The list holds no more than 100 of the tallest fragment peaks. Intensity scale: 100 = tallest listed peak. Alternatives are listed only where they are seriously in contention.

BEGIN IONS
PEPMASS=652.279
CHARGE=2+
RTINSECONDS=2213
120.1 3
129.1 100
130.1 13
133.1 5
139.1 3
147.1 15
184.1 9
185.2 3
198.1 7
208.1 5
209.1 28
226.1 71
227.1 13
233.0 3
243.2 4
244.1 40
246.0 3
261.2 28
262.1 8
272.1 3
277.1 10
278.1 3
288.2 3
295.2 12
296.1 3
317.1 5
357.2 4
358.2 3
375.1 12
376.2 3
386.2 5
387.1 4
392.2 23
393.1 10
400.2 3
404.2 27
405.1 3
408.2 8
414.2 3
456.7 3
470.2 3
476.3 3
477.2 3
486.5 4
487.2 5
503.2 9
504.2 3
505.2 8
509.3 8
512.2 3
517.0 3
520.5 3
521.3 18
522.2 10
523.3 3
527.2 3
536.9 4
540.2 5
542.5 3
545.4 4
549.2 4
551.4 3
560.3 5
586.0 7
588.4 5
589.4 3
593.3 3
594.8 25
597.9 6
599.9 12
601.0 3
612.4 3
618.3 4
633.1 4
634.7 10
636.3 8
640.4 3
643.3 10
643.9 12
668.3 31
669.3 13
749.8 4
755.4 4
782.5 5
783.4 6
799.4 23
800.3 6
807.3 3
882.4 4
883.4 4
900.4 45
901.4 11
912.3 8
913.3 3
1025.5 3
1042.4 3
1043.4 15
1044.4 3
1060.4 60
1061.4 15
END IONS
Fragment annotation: y_1 +K 147.1; y_2 +N 261.2; y_3 +M 392.2; y_4 +E 521.3; y_5 +F 668.3; y_6 +M 799.4; y_7 +T 900.4; y_8 +C[Carbamidomethyl] 1060.4; y_9²⁺ +K 594.8; b_2 +DK 244.1; b_3 +C[Carbamidomethyl] 404.2; b_4 +T 505.2; b_5 +M 636.3; b_6 +F 783.4; b_7 +E 912.3; b_8 +M 1043.4; y_1-H2O 129.1; y_2-H2O 243.2; y_3-NH3 375.1; y_4-H2O 503.2; y_7-H2O 882.4; y_7-NH3 883.4; y_8-H2O 1042.4; b_2-H2O 226.1; b_3-H2O 386.2; b_4-H2O 487.2; b_5-H2O 618.3; b_8-H2O 1025.5; a_4 477.2; prec-H2O²⁺ 643.3; imm F 120.1; b_3 iso1 405.1; y_5 iso1 669.3; y_6 iso1 800.3; y_7 iso1 901.4; b_7 iso1 913.3; b_8 iso1 1044.4; y_8 iso1 1061.4
Proposed peptides:
- DKC[Carbamidomethyl]TMFEMNK: 99%
Modifications: carbamidomethylation on C3 | Molecular formula: C53H86N14O18S3 | Share of listed intensity explained: 67% | Bond coverage: 9 of 9 | Protein: DM2 domain-containing protein (HKX05_07450, A0A147JBK9) | Position in protein: 69-78

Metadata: Species in the dataset: Rhizobium sp. Leaf68 and Sphingomonas sp. Leaf257. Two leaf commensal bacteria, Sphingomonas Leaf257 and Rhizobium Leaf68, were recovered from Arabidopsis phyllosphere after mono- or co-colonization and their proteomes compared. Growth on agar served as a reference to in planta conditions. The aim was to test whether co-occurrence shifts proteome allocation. Digestion protease: trypsin. Data were collected with HCD fragmentation on Orbitrap Fusion. Low-resolution MS/MS; allow 0.5 m/z on fragment masses.